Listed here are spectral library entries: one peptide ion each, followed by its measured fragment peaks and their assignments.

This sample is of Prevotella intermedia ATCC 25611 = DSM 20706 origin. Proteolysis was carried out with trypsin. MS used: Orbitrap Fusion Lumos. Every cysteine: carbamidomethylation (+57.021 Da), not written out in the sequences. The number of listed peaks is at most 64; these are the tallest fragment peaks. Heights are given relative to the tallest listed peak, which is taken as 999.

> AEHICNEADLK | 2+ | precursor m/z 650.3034
102.055 28 immonium E
110.071 366 immonium H
129.102 284 y1-H2O
130.086 209 y1-NH3
138.066 32
147.113 433 y1
156.077 43
173.092 108 a2
201.087 44 b2
223.155 157 internal HI-CO
242.186 91 y2-H2O
249.098 46 internal EH-H2O
251.150 135 internal HI
260.197 725 y2
267.109 93 internal EH
275.081 37 internal CN
295.104 41
302.125 27
315.129 21 internal NEA
320.135 186 b3-H2O
338.146 999 b3
375.224 120 y3
380.193 31 internal EHI
404.124 72 internal CNE
423.235 106 a4
428.178 26
430.157 49 internal NEAD
446.261 119 y4
451.230 202 b4
462.737 28
475.162 38 internal CNEA
550.264 490 y9^2
573.162 26
575.304 39 y5
590.187 120
605.779 40 y10-H2O^2
606.281 50 y10-H2O^2 isotope
611.261 80 b5
614.786 55 y10^2
626.271 51
632.787 67
641.799 35
654.266 41
658.362 23
687.248 21
689.347 98 y6
703.272 79
725.304 88 b6
826.352 21 a7
831.366 27 y7-H2O
832.355 55 y7-NH3
840.331 231
849.377 467 y7
854.346 115 b7
925.386 50 b8
953.414 41
962.461 373 y8
1005.383 22
1023.391 39 b9-NH3
1040.409 369 b9
1099.519 56 y9
1100.521 74 y9 isotope
1153.492 50 b10
1154.499 52 b10 isotope
Confidence in the match: high

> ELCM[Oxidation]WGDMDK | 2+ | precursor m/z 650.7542
129.102 261 y1-H2O
130.065 100
130.086 141 y1-NH3
133.043 534 immonium C(cam)
136.076 103
147.113 355 y1
153.066 71
159.092 127 immonium W
187.144 104
197.128 279
215.139 856 a2
216.080 111
217.064 76
221.129 93
225.124 125 b2-H2O
227.049 82
243.134 100 b2
244.075 68
249.098 100
249.124 66
262.140 380 y2
267.109 170
270.109 65
284.124 139
294.145 61
308.074 240 internal CM[Oxidation]
339.130 86
349.188 74
355.198 72
356.201 85
357.141 97
385.155 639 b3-H2O
393.181 432 y3
403.165 79 b3
404.262 69
441.181 309
489.180 66
497.692 87 y8-CH4SO^2
508.207 228 y4
520.686 77 y8-H2O^2
529.691 257 y8^2
532.190 111 b4-H2O
533.219 120
545.221 89
551.229 150
559.320 105
565.229 999 y5
605.203 92
609.750 153
622.303 135
632.373 85
658.389 142
666.202 61
751.309 913 y6
757.457 73
795.436 62
834.346 307 y7-CH4SO
844.490 325
898.344 394 y7
943.558 81
977.353 64
994.376 300 y8-CH4SO
1030.590 108
1058.374 289 y8
Confidence in the match: high

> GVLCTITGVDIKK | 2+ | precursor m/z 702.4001
129.102 474 a2
130.086 51 y1-NH3
131.117 133
133.043 125 immonium C(cam)
147.112 140 y1
157.097 313 b2
178.134 37
178.247 58
225.160 96
234.090 57 internal CT-CO
244.075 48 internal CT-H2O
246.127 74 internal LC-CO
257.095 42
262.086 94 internal CT
270.181 322 b3
274.122 254 internal LC
275.207 249 y2
284.160 74
287.208 84
317.128 58
353.219 45
357.159 117 internal LCT-H2O
371.229 39 internal ITGV
373.171 111 internal TGVD
375.169 122 internal LCT
388.292 199 y3
418.175 44
422.240 37
430.212 68 b4
440.251 50
454.265 40
458.262 48
470.243 43
478.793 111 y9-H2O^2
486.255 110
503.319 192 y4
504.790 41
513.249 41 b5-H2O
531.258 73 b5
558.809 46 y10-H2O^2
559.305 51 y10-NH3^2
567.813 301 y10^2
569.291 41
569.846 37
587.302 45
602.386 49 y5
614.351 53
624.355 266 y11^2
626.334 52 b6-H2O
659.409 399 y6
684.881 48
700.386 37
742.443 43 y7-H2O
747.335 49
760.456 919 y7
860.418 41
873.541 563 y8
956.578 66 y9-H2O
974.588 999 y9
1008.569 73
1116.609 52 y10-H2O
1117.595 72 y10-NH3
1134.619 753 y10
1247.703 240 y11
Confidence in the match: high

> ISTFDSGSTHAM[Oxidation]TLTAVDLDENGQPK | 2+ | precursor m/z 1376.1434
129.102 136 y1-H2O
147.113 107 y1
148.926 93
226.155 187 y2-H2O
244.166 999 y2
284.161 102 b3-H2O
354.214 90 y3-H2O
355.198 87 y3-NH3
416.142 88 internal DENG
429.246 190 y4
543.289 190 y5
672.332 293 y6
787.360 202 y7
900.443 319 y8
928.948 70
987.453 66
998.445 93 y9-NH3
1005.463 192 a10
1015.466 397 y9
1033.461 239 b10
1063.017 92
1076.501 130 a11
1086.492 62 b11-H2O
1094.513 82 y21^2
1095.013 120 y21^2 isotope
1104.497 318 b11
1114.538 153 y10
1185.573 224 y11
1187.542 113
1244.578 80
1251.530 79 b12
1252.540 99 b12 isotope
1269.593 62 y12-NH3
1286.625 211 y12
1288.606 131
1289.585 67
1326.631 65
1335.137 75
1335.635 176
1344.147 191 precursor-CH4SO^2
1344.646 780
1353.585 61
1367.634 135 precursor-NH3^2
1399.707 137 y13
1401.692 78
1402.671 59
1466.672 103
1500.755 115 y14
1502.735 70
1548.715 74
1566.731 66
1583.787 132 y15-CH4SO
1584.794 141 y15-CH4SO isotope
1638.764 70
1648.790 64
1654.825 154 y16-CH4SO
1672.820 89 b17-CH4SO
1718.825 79 y16
1719.828 101 y16 isotope
1736.817 65 b17
1788.848 63
1791.896 61 y17-CH4SO
1851.850 59 b18
1852.853 82 b18 isotope
Confidence in the match: high